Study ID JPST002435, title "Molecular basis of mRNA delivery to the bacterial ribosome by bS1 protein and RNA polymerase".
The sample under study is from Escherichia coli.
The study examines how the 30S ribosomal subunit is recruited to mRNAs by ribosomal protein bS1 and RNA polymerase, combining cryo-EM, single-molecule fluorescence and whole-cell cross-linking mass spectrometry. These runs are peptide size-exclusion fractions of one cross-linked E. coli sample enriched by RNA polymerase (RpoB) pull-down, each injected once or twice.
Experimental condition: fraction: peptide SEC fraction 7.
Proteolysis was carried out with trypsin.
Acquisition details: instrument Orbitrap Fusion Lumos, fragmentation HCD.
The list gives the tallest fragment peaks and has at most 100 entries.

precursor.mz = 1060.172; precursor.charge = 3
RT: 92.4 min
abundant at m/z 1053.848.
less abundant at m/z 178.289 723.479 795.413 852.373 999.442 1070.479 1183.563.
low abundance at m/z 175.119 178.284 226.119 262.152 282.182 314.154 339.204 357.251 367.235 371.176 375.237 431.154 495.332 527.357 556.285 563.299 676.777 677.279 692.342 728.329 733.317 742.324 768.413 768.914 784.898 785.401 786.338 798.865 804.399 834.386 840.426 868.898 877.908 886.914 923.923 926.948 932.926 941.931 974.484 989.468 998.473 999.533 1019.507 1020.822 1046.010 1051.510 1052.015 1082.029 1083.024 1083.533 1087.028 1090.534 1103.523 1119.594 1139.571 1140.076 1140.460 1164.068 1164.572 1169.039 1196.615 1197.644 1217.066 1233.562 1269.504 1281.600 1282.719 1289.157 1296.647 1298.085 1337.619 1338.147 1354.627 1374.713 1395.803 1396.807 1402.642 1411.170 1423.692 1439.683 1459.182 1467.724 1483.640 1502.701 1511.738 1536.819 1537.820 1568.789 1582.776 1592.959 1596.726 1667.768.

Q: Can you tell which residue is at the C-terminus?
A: Arginine (R)

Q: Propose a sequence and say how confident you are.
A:
* MREGEGYTTDETLLASQILAFC(cam)EGMLSR	0.99

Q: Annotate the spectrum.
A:
y(1)	175.119
y(2)	262.152
y(3)	375.237
y(5)	563.299
b(12)-H2O++	676.777
b(12)-H2O++ 13C	677.279
y(6)	692.342
b(13)-H2O++	733.317
b(13)++	742.324
b(14)++	798.865
b(15)++	834.386
y(7)	852.373
b(16)-H2O++	868.898
b(16)++	877.908
b(17)-H2O++	932.926
b(17)++	941.931
b(18)-H2O++	989.468
b(18)++	998.473
y(8)	999.442
b(19)-H2O++	1046.010
y(9)	1070.479
b(20)-NH3++	1082.029
b(20)++	1090.534
b(10)	1140.460
b(21)++	1164.068
b(21)++ 13C	1164.572
y(10)	1183.563
b(11)	1269.504
y(11)	1296.647
b(25)++	1402.642
b(26)++	1459.182
b(13)	1483.640
b(27)++	1502.701
y(13)	1511.738
y(14)	1582.776
b(14)	1596.726
b(15)	1667.768

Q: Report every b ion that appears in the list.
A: b10, b11, b13, b14, b15, b16, b17, b18, b20, b21, b25, b26 and b27.